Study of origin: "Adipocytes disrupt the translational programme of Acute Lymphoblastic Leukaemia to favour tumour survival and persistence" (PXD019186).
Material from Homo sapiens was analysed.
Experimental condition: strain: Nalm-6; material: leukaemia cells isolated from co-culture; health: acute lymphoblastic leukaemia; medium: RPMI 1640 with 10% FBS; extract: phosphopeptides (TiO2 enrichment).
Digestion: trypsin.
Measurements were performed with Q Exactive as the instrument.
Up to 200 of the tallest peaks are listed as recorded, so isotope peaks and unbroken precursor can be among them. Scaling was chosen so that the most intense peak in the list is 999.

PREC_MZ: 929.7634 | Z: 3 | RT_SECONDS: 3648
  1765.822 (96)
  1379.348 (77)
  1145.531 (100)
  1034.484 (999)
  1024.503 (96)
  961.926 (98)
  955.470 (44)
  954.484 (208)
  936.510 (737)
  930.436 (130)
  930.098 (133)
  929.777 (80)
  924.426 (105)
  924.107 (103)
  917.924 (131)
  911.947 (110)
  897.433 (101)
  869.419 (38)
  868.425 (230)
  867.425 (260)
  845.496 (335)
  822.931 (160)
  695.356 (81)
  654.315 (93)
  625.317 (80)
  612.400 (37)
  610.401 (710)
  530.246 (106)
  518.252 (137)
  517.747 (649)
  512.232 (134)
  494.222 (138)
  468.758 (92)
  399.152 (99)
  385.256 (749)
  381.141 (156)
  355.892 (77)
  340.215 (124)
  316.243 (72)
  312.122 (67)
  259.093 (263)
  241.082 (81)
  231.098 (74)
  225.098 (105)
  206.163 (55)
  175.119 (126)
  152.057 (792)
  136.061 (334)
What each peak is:
175.119 → y(1)
225.098 → internal SH
231.098 → a(2)
241.082 → b(2)-H2O
259.093 → b(2)
312.122 → b(3)-H2O
340.215 → y(6)-H3PO4^2+
385.256 → y(3)
399.152 → b(4)-H2O
468.758 → y(8)-H3PO4^2+
512.232 → b(5)-H2O
517.747 → y(8)^2+
518.252 → y(8)^2+ isotope
530.246 → b(5)
610.401 → y(5)
625.317 → b(6)-H2O
867.425 → b(8)
868.425 → b(8) isotope
911.947 → y(17)-H3PO4^2+
936.510 → y(8)-H3PO4
1034.484 → y(8)
Proposed sequence: EEASLLSHSPGTSNQSQPC[Carbamidomethyl]S[Phospho]PKPIR - 0.90
Formula: C112H184N35O44PS
Theoretical neutral mass: 2786.2695 Da
Bonds covered: 7 of 24
Protein match: mRNA (2'-O-methyladenosine-N(6)-)-methyltransferase (PCIF1, Q9H4Z3)